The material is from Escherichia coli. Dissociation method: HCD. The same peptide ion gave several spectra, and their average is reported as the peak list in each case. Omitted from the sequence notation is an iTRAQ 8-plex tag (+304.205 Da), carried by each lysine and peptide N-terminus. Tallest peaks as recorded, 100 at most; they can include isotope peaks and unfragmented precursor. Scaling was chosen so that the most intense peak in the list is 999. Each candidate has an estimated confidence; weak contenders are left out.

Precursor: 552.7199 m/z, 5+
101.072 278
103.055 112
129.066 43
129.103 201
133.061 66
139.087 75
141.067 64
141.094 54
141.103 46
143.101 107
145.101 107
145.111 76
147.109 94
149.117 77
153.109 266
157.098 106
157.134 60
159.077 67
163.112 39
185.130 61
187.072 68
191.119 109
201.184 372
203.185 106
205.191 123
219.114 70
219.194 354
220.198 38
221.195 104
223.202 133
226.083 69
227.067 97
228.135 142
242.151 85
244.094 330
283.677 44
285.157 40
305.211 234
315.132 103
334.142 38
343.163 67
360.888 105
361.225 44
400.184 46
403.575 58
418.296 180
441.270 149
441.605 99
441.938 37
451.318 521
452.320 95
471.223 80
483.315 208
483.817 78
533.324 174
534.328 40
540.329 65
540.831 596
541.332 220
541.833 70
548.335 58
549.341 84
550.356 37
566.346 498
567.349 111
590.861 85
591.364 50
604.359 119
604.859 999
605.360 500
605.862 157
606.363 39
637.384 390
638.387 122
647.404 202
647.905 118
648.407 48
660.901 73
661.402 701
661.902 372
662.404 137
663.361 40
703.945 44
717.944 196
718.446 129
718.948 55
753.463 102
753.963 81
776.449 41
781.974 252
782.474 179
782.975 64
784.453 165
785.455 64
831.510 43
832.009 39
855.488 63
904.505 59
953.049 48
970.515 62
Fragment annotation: [(451.318, "y1 +K"), (566.346, "y2 +D"), (283.677, "y2^2+"), (637.384, "y3 +A"), (784.453, "y4 +F"), (855.488, "y5 +A"), (970.515, "y6 +D"), (663.361, "y10^2+"), (418.296, "b1 +L"), (533.324, "b2 +D"), (483.315, "b3^2+ +K"), (540.831, "b4^2+ +D"), (604.859, "b5^2+ +Q"), (661.402, "b6^2+ +L"), (717.944, "b7^2+ +I"), (753.463, "b8^2+ +A"), (781.974, "b9^2+ +G"), (831.510, "b10^2+ +V"), (953.049, "b12^2+ +QD"), (548.335, "y2-H2O"), (129.066, "internal AG"), (129.103, "internal GV-CO"), (157.098, "internal GV"), (157.134, "internal IA-CO"), (159.077, "internal DA-CO"), (185.130, "internal IA"), (187.072, "internal DA"), (191.119, "internal AF-CO"), (219.114, "internal AF"), (228.135, "internal VQ"), (242.151, "internal QL"), (244.094, "internal DQ"), (285.157, "internal GVQ"), (315.132, "internal QDA"), (334.142, "internal DAF"), (343.163, "internal VQD"), (400.184, "internal GVQD"), (101.072, "imm(Q)"), (305.211, "intact tag"), (452.320, "y1 iso1"), (483.817, "b3^2+ iso1"), (534.328, "b2 iso1"), (541.332, "b4^2+ iso1"), (541.833, "b4^2+ iso2"), (567.349, "y2 iso1"), (605.360, "b5^2+ iso1"), (605.862, "b5^2+ iso2"), (606.363, "b5^2+ iso3"), (638.387, "y3 iso1"), (661.902, "b6^2+ iso1"), (662.404, "b6^2+ iso2"), (718.446, "b7^2+ iso1"), (718.948, "b7^2+ iso2"), (753.963, "b8^2+ iso1"), (782.474, "b9^2+ iso1"), (782.975, "b9^2+ iso2"), (785.455, "y4 iso1"), (832.009, "b10^2+ iso1")]
Match: LDKDQLIAGVQDAFADK (99%)
Modified residues: only the fixed ones
Backbone bonds with an ion: 16 of 16
Order taken from the database: none